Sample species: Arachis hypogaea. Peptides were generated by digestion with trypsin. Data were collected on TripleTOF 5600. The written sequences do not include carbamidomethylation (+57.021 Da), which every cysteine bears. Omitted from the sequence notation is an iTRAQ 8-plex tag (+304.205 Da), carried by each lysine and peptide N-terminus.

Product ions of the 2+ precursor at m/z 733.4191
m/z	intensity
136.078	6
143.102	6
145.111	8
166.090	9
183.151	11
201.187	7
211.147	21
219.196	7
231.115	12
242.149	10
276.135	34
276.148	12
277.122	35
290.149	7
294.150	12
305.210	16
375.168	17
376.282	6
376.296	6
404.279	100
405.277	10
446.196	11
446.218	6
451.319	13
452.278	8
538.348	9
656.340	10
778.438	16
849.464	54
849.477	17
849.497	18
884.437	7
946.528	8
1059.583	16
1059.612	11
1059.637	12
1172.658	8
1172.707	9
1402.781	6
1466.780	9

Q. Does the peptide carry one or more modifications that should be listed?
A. None to report.

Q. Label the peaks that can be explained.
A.
276.135 → y2-H2O
277.122 → y2-NH3
305.210 → whole tag
375.168 → internal PYN
376.282 → a1
404.279 → b1
656.340 → internal PYNAPL
778.438 → b4
849.477 → b5
946.528 → b6
1059.612 → b7
1172.707 → b8

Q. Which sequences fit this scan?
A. VPYNAPLIQF
Confidence in the match: firm
Competing matches: none found

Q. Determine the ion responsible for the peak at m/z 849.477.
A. m/z 849.477, ion b5, the first 5 residues (VPYNA), charge 1+.